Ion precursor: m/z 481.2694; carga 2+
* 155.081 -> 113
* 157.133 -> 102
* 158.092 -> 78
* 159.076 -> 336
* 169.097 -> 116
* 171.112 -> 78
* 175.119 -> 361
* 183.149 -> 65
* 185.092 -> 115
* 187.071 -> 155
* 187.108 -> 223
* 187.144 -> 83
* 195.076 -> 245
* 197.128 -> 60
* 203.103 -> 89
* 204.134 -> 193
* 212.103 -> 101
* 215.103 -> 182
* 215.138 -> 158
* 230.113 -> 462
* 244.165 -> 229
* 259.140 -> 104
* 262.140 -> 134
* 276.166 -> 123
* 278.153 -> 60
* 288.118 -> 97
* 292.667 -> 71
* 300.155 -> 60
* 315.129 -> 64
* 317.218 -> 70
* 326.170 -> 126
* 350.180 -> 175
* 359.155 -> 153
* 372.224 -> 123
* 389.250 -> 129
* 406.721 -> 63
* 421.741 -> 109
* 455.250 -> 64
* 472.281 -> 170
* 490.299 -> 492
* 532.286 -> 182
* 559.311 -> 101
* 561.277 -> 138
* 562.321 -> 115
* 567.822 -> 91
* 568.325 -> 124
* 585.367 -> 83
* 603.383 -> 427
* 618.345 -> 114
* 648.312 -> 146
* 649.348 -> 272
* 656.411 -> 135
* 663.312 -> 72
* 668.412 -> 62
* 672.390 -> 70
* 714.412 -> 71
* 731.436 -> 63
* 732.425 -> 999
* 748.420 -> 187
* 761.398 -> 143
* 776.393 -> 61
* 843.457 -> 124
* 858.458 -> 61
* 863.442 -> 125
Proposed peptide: TQEITITR (near certain)
Precursor mass error: +0.2 ppm
Intensity explained: 43%
Bond coverage: 6 of 7
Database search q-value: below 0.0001
Species: Ruegeria pomeroyi
Order taken from the database: T1-Q2
Labelled peaks: 158.092 -> y(1)-NH3, 175.119 -> y(1), 187.144 -> IT-CO internal, 197.128 -> IT-H2O internal, 212.103 -> b(2)-H2O, 215.138 -> IT internal, 230.113 -> b(2), 259.140 -> y(2)-NH3, 276.166 -> y(2), 359.155 -> b(3), 372.224 -> y(3)-NH3, 389.250 -> y(3), 421.741 -> y(7)-H2O++, 490.299 -> y(4), 585.367 -> y(5)-H2O, 603.383 -> y(5), 714.412 -> y(6)-H2O, 732.425 -> y(6), 843.457 -> y(7)-NH3

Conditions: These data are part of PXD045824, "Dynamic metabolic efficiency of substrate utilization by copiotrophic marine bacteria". Species listed for the study: Alteromonas macleodii and Ruegeria pomeroyi DSS-3. Sample details: strain: DSS-3; material: cells; medium: acetate. The sample was digested using trypsin. Instrument of acquisition: Orbitrap Fusion.